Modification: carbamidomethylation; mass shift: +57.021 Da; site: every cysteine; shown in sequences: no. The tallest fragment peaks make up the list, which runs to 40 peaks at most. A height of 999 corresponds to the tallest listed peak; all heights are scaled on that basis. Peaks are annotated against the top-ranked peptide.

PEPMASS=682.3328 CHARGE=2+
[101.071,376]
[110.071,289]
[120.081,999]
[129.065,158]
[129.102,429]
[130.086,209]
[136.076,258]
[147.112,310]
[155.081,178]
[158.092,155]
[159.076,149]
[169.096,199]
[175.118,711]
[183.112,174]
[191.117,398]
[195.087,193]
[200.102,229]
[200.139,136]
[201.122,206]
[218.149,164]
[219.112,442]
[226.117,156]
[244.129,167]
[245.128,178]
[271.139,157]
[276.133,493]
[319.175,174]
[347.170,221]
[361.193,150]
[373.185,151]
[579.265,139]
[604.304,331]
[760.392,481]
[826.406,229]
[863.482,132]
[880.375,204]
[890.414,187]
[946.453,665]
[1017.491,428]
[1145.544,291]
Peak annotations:
101.07,internal AG-CO
120.08,immonium F
129.07,internal AG
158.09,y1-NH3
175.12,y1
191.12,a2
200.10,internal AGA
219.11,b2
226.12,internal GVS-H2O
244.13,internal GVS
271.14,internal AGAA
276.13,b3
319.18,a4
347.17,b4
604.30,y6
760.39,y8
946.45,y10
1017.49,y11
1145.54,y13
Possible identities:
* FAGAAGEGVSGVADR | 0.99
Modifications: none | Bonds covered: 7 of 14 | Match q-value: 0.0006 | Protein match: Tim44-like domain-containing protein (PANT1444_LOCUS4196, A0A7S0HDP5) | Residues: 124-138 | Order not shown by the fragments: F1-A2, G6-E7, G8-V9, S10-D14

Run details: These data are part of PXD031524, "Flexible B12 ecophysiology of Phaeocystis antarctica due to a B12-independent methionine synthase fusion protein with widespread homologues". The analysed material came from Phaeocystis antarctica. The study examines how the Antarctic haptophyte Phaeocystis antarctica responds to a matrix of iron and vitamin B12 conditions, testing whether it requires B12. Cultures were analysed by label-free shotgun proteomics with proteogenomics, which detected a B12-independent methionine synthase fusion protein (MetE-fusion). Digestion enzyme: trypsin. Acquisition instrument: Q Exactive.